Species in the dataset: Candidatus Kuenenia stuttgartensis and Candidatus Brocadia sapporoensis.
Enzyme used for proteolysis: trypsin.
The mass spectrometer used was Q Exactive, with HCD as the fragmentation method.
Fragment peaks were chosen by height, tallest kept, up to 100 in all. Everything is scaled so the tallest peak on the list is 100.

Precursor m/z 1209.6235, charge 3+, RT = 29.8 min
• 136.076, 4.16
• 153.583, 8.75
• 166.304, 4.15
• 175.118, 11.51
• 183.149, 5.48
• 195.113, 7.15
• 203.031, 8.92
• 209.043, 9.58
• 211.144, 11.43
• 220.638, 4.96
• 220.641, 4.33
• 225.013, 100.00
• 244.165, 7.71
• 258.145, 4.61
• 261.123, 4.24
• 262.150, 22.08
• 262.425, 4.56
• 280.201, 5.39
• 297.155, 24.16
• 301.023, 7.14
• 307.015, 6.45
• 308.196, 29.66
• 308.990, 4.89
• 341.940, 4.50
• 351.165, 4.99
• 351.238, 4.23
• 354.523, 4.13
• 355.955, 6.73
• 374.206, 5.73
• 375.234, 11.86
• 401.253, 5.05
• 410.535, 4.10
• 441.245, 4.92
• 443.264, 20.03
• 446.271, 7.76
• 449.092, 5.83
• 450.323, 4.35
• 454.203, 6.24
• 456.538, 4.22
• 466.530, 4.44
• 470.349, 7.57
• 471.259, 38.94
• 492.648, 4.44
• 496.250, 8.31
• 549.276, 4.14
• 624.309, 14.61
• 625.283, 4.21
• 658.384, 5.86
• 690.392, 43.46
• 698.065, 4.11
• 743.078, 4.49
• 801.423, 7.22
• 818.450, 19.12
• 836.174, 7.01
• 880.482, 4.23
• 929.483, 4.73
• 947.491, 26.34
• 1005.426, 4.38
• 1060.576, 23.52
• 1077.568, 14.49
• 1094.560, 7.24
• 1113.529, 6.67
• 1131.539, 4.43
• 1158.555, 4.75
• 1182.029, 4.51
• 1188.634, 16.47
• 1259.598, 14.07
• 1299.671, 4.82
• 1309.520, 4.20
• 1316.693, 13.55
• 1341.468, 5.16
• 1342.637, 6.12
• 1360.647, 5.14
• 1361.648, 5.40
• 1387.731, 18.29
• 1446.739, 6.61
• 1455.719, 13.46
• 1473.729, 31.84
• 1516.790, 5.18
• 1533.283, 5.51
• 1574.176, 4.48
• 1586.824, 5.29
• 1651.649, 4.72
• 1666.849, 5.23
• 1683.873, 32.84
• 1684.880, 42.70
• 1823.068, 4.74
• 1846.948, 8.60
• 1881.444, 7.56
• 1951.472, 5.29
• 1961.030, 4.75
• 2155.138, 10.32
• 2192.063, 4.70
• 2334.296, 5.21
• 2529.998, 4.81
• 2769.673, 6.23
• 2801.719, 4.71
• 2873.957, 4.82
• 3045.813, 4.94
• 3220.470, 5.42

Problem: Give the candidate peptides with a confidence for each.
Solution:
1) GISGYSQTISHQTIPPLYPAQAQQIEQPFAISR - 99%

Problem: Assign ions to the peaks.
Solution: 690.392 y6, 1684.880 y15 isotope, 471.259 int(PPLY), 1683.873 y15, 1473.729 b14, 308.196 int(IPP), 947.491 y8, 297.155 b4-H2O, 1060.576 y9, 262.150 y2, 818.450 y7, 1387.731 y12, 1188.634 y10, 624.309 int(PAQAQQ), 1077.568 y19^2+, 1259.598 b12, 1316.693 y11, 1455.719 b14-H2O, 375.234 y3, 175.118 y1, 211.144 int(IP), 1846.948 y16, 496.250 int(PAQAQ), 446.271 y4, 801.423 y7-NH3, 195.113 int(PP), 1113.529 b11-H2O, 454.203 int(SHQT), 1342.637 b13-H2O, 374.206 int(PLY), 183.149 int(IP-CO), 1361.648 b13 isotope, 1586.824 y14, 1666.849 y15-NH3, 1360.647 b13, 441.245 int(AQQI), 1299.671 y11-NH3, 929.483 y8-H2O, 258.145 b3, 1131.539 b11, 261.123 int(YP), 136.076 immonium Y

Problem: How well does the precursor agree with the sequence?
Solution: Theoretical m/z = 1209.6249, thus error = -1.2 ppm.